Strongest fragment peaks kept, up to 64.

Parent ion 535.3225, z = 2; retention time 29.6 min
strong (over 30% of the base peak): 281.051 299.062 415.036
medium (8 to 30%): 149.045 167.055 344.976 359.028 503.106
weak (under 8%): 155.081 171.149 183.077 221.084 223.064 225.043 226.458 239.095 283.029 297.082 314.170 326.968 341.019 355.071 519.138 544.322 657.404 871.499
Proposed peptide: VVDVIVQAAR, probability 90%
Modifications: none
Formula: C47H84N14O14
Calculated mass: 1068.6291 Da
Precursor mass error: +1.2 ppm
Intensity explained: 4%
Cleavages seen: 4 of 9
Neutral mass: 1068.630 Da
Residues the ladder does not order: V6-R10
Fragment assignments: y8 871.499, a2 171.149, b3 314.170, y6 657.404, y5 544.322

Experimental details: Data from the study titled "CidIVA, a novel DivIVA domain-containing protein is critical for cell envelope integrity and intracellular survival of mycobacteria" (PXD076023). The study examines the function of DivIVA-domain proteins of Mycobacterium smegmatis, here the interaction partners of Msm5083 in lipid biogenesis. Anti-FLAG immunoprecipitates from a strain expressing 3XFLAG-tagged Msm5083 and from a control strain carrying the empty 3XFLAG vector, both grown 12 h, were compared in four biological replicates each. Conditions of this sample: organism: Mycobacterium smegmatis; material: cell lysate immunoprecipitate; treatment: anti-FLAG pull-down; time: 12 h growth. The sample was digested using trypsin. Acquired on orbitrap with HCD.